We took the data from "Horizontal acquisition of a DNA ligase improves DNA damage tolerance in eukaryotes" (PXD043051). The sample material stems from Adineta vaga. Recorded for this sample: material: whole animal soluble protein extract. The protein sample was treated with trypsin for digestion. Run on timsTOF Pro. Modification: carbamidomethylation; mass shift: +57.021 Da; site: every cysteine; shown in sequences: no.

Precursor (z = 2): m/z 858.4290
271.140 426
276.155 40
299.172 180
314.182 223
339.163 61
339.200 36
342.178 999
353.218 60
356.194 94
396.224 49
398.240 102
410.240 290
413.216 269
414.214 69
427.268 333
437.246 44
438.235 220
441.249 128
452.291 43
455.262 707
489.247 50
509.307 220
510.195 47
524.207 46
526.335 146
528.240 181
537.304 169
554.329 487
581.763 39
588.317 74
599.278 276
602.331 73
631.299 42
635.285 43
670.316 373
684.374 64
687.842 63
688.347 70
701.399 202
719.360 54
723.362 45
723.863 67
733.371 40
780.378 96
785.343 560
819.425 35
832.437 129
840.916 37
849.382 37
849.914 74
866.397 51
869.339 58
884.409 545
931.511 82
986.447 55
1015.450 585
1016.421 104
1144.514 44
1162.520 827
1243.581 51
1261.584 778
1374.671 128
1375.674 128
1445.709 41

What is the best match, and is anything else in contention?
GVNAIVFMVDAADHEK
P(correct): 99%

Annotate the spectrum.
b4: 342.178
y10: 1162.520
y11: 1261.584
b5: 455.262
y9: 1015.450
y7: 785.343
y8: 884.409
b6: 554.329
b3: 271.140
y6: 670.316
a5: 427.268
y5: 599.278
y3: 413.216
a4: 314.182
b5-17: 438.235
b7: 701.399
y4: 528.240
NAI internal: 299.172
b6-17: 537.304
a6: 526.335
b8: 832.437
y12+i: 1375.674
y12: 1374.671
VNAI internal: 398.240
y14(2+): 780.378
b9: 931.511
p-17(2+): 849.914
y12(2+)+i: 688.347
y13(2+)+i: 723.863
b7-17: 684.374
y12(2+): 687.842
y8-18: 866.397
y11-18: 1243.581
y13(2+): 723.362
y10-18: 1144.514
b5-18: 437.246
y11(2+): 631.299
y13: 1445.709
y2: 276.155
y10(2+): 581.763

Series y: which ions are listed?
y2, y3, y4, y5, y6, y7, y8, y9, y10, y11, y12, y13 and y14.

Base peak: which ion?
For m/z 342.178, the assignment is b4: the first 4 residues (GVNA), charge 1+.

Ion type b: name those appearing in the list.
b3, b4, b5, b6, b7, b8 and b9.